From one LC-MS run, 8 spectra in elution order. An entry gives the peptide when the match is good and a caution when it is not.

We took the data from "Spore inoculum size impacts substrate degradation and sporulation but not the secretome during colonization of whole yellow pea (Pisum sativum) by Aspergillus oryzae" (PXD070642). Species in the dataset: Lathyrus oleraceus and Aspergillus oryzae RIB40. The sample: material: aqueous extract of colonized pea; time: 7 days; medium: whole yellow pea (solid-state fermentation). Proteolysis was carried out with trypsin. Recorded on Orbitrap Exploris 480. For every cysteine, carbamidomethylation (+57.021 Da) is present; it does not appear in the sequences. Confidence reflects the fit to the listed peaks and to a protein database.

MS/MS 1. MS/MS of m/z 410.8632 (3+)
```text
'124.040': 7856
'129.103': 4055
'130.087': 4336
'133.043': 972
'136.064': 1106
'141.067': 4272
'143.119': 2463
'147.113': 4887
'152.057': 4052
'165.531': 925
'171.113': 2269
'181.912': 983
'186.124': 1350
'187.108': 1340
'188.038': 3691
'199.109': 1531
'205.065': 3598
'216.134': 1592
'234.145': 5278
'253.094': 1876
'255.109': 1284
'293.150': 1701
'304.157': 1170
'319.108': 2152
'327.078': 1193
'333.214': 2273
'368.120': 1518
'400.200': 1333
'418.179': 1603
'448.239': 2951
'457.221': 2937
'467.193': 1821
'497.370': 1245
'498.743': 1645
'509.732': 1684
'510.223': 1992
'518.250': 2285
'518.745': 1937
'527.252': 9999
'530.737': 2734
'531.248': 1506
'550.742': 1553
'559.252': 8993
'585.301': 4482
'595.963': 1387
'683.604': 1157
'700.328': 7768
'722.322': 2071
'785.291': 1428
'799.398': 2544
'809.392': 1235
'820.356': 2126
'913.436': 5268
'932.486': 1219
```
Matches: {"LGM(ox)NVDHDVSK": "99%"}
Chemical formula: C50H83N15O19S; Calculated monoisotopic mass: 1229.5710 Da; Peptide ends: one end was not made by the enzyme
Ion assignments: y10-CH4SO++ = 527.252, y10++ = 559.252, y6 = 700.328, y2 = 234.145, y8 = 913.436, y1 = 147.113, y5 = 585.301, y1-NH3 = 130.087, y1-H2O = 129.103, internal GM(ox) = 205.065, y4 = 448.239, y8++ = 457.221, y9++ = 530.737, y7 = 799.398, a2 = 143.119, y3 = 333.214, b2 = 171.113, internal GM(ox)N = 319.108, internal DH = 253.094, internal VDHD = 467.193, y5++ = 293.150, y9-CH4SO++ = 498.743, internal GM(ox)NV = 418.179, y2-H2O = 216.134, y10-NH3++ = 550.742, internal DHD = 368.120, internal VS = 187.108, y7++ = 400.200

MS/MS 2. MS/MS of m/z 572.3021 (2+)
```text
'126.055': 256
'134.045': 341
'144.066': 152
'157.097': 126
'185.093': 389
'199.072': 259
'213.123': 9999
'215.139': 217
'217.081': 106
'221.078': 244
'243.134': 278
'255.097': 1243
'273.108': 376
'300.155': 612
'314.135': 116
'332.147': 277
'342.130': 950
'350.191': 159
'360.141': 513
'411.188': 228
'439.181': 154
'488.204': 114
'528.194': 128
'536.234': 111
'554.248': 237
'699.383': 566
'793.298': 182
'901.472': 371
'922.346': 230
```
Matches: unidentified

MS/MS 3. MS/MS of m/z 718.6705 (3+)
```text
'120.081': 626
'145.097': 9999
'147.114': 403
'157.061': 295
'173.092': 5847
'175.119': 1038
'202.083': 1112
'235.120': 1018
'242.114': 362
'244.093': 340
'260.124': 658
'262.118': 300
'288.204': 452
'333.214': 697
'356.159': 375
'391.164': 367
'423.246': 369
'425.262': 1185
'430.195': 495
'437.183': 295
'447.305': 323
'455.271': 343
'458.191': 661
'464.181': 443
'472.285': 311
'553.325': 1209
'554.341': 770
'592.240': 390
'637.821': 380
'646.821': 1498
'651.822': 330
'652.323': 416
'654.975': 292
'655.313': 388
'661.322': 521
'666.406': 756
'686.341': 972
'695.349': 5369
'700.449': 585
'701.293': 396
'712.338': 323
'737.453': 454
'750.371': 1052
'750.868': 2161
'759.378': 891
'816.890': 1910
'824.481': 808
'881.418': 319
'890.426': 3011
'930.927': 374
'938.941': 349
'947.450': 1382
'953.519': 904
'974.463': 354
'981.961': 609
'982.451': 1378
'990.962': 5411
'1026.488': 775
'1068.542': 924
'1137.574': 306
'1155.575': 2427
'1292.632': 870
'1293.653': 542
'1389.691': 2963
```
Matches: {"TASNFDQPHSDESALQHLR isolated at M+1": "99%"}
Chemical formula: C90H137N29O33; Calculated monoisotopic mass: 2151.9934 Da
Ion assignments: a2 = 145.097, b2 = 173.092, y17++ = 990.962, y12++ = 695.349, y15++ = 890.426, y12 = 1389.691, y10 = 1155.575, y13-NH3++ = 750.868, y14++ = 816.890, y11++ = 646.821, y16++ = 947.450, y17-NH3++ = 982.451, y4 = 553.325, y3 = 425.262, internal SN = 202.083, y13-H2O++ = 750.371, y1 = 175.119, internal PH = 235.120, y12-H2O++ = 686.341, y9 = 1068.542, y8 = 953.519, y13++ = 759.378, y11 = 1292.632, y7 = 824.481, y18++ = 1026.488, y5 = 666.406, b3 = 260.124, imm. F = 120.081, y17-H2O++ = 981.961, y6 = 737.453, y2 = 288.204, internal SNFD = 464.181, b11-NH3++ = 592.240, y11-H2O++ = 637.821, b4-H2O = 356.159, internal FDQ = 391.164, b3-H2O = 242.114, y16-NH3++ = 938.941, internal DQ = 244.093, parent-H2O+++ = 712.338, y15-H2O++ = 881.418, y10-H2O = 1137.574, internal NF = 262.118

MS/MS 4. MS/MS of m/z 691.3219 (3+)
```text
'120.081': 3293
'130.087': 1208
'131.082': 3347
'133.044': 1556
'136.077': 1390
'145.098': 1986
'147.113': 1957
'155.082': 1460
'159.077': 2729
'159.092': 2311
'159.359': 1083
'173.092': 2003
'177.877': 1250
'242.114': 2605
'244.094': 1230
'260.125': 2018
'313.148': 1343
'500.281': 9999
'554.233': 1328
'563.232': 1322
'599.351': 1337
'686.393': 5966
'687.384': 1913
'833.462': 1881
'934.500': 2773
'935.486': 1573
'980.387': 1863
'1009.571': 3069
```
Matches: {"SATAEWDQTM(ox)TFSVPQGAK isolated at M+1": "75%", "SATAEW(ox)DQTMTFSVPQGAK isolated at M+1": "15%"}
Ion assignments (first sequence): y5 = 500.281, y7 = 686.393, a2 = 131.082, imm. F = 120.081, y9 = 934.500, b2 = 159.077, b3-H2O = 242.114, imm. W = 159.092, b3 = 260.125, internal AT = 173.092, internal AT-CO = 145.098, y1 = 147.113, y8 = 833.462, internal AT-H2O = 155.082, b4-H2O = 313.148, y6 = 599.351, internal DQ = 244.094, y1-NH3 = 130.087

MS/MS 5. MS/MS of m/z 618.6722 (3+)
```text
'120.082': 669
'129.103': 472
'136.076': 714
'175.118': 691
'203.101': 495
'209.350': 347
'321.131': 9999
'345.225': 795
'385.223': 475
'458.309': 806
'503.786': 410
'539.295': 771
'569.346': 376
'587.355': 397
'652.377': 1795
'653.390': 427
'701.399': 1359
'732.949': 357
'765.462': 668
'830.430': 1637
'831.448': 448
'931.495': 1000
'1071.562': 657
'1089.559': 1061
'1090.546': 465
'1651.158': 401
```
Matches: {"KQQPGLLGTTENELGLR": "99%"}
Chemical formula: C79H136N24O27; Calculated monoisotopic mass: 1853.0007 Da; Peptide ends: one end was not made by the enzyme
Ion assignments: b6 = 652.377, y7 = 830.430, y6 = 701.399, y10 = 1089.559, y8 = 931.495, y4 = 458.309, y3 = 345.225, b5 = 539.295, y1 = 175.118, b7 = 765.462, y10-H2O = 1071.562, b3 = 385.223, b16-H2O++ = 831.448, b10-H2O++ = 503.786, y5 = 587.355, y5-H2O = 569.346

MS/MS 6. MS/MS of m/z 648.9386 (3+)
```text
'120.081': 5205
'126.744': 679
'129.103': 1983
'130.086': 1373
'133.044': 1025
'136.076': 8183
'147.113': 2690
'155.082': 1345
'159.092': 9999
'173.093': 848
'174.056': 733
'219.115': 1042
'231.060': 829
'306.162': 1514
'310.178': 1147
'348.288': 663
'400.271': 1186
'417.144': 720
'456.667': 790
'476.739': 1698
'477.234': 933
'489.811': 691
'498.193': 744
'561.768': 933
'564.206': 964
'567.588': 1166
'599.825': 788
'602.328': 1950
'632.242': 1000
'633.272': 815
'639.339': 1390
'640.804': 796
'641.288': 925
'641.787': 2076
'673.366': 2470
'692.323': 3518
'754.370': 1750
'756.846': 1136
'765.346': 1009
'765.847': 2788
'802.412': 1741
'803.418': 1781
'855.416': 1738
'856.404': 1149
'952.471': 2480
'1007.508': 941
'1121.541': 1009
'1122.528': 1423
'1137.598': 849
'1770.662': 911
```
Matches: {"NDWFTCN(deam)GFEASDRPK": "60%", "N(deam)DWFTCNGFEASDRPK": "20%"}
Ion assignments (first sequence): imm. W = 159.092, imm. F = 120.081, y1 = 147.113, y6 = 673.366, y1-H2O = 129.103, y5 = 602.328, y7 isotope = 803.418, y7 = 802.412, y1-NH3 = 130.086, y3 = 400.271, y13-NH3++ = 756.846, imm. C(cam) = 133.044, y13++ = 765.346, y10 = 1121.541, y11++ = 641.288

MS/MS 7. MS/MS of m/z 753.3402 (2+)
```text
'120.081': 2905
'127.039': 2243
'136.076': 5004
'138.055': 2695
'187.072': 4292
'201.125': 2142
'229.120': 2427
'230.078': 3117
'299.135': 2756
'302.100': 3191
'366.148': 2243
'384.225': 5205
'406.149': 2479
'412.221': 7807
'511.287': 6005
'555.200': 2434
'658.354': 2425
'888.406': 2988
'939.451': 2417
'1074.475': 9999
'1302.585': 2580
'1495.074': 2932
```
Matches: {"SPNIVFDDADIDNA": "99%"}
Chemical formula: C64H96N16O26; Calculated monoisotopic mass: 1504.6682 Da; Peptide ends: one end was not made by the enzyme
Ion assignments: b10 = 1074.475, b4 = 412.221, b5 = 511.287, a4 = 384.225, y2-NH3 = 187.072, y3-NH3 = 302.100, internal DN = 230.078, b8 = 888.406, imm. F = 120.081, b3 = 299.135, b12 = 1302.585, internal DI = 229.120, b6 = 658.354, internal DI-CO = 201.125

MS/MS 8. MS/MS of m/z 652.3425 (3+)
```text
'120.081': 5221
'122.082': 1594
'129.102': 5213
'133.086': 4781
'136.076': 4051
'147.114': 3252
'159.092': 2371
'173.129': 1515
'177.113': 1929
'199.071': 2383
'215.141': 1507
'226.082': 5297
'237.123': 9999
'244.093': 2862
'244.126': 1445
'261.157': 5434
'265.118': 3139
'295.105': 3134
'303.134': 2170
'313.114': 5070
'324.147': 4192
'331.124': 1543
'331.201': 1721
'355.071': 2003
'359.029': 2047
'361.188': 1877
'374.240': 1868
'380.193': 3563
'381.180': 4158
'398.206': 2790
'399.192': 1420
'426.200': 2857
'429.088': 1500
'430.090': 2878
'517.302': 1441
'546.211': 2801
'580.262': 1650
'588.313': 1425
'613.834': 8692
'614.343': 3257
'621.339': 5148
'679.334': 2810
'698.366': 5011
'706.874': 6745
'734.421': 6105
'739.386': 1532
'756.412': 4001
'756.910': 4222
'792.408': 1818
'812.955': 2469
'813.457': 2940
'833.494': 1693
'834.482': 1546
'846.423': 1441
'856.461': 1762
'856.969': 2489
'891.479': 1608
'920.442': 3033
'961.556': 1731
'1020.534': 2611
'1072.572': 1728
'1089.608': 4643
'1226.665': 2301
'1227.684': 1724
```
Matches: {"ENSLVWHQQVLGW(kyn)LNK": "85%"}
Chemical formula: C89H135N25O25; Calculated monoisotopic mass: 1954.0061 Da
Ion assignments: y10++ = 613.834, y11++ = 706.874, y6 = 734.421, y2 = 261.157, b2-H2O = 226.082, y1-H2O = 129.102, y5 = 621.339, b3-H2O = 313.114, y11-NH3++ = 698.366, y9 = 1089.608, y12++ isotope = 756.910, internal WH = 324.147, y12++ = 756.412, y1 = 147.114, y13++ isotope = 813.457, b2 = 244.093, b4-H2O = 426.200, y14++ isotope = 856.969, y13++ = 812.955, imm. W = 159.092, y10 = 1226.665, a3 = 303.134, internal LGW(kyn) = 361.188, y3 = 374.240, y14++ = 856.461, y8 = 961.556, y9-NH3 = 1072.572, y7 = 833.494, internal WHQQ = 580.262, b3 = 331.124, y2-NH3 = 244.126